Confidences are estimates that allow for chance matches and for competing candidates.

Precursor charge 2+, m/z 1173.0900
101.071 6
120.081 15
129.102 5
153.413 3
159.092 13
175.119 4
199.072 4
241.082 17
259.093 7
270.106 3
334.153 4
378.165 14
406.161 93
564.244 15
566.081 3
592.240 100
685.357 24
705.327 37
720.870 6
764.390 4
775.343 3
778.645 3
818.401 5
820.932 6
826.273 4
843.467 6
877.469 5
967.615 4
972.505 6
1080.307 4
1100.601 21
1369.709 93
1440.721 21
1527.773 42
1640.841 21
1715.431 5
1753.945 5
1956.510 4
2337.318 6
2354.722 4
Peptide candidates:
  [Acetyl]-SEFWLISAPGDKENLQALER | 99%
Modified residues: acetylation on the N-terminus; Precursor error: -1.9 ppm; Explained intensity: 92%; Backbone bonds with an ion: 11 of 19
Interpreted peaks:
101.071 6 immonium Q
120.081 15 immonium F
129.102 5 ?
153.413 3 ?
159.092 13 immonium W
175.119 4 y1
199.072 4 ?
241.082 17 b2-H2O
259.093 7 b2
270.106 3 internal PGD
334.153 4 internal FW
378.165 14 a3
406.161 93 b3
564.244 15 a4
566.081 3 ?
592.240 100 b4
685.357 24 y12++
705.327 37 b5
720.870 6 y13++
764.390 4 y14++
775.343 3 ?
778.645 3 ?
818.401 5 b6
820.932 6 y15++
826.273 4 ?
843.467 6 y7
877.469 5 y16++
967.615 4 ?
972.505 6 y8
1080.307 4 ?
1100.601 21 y9
1369.709 93 y12
1440.721 21 y13
1527.773 42 y14
1640.841 21 y15
1715.431 5 ?
1753.945 5 y16
1956.510 4 ?
2337.318 6 ?
2354.722 4 ?

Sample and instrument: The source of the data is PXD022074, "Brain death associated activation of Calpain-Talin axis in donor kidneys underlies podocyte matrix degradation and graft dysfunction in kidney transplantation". This sample is of Homo sapiens origin. Conditions of this sample: run type: fraction series; material: kidney cortex biopsy, pooled; fraction: gel slice 15. The peptides result from digestion with trypsin. Instrument of acquisition: Q Exactive HF.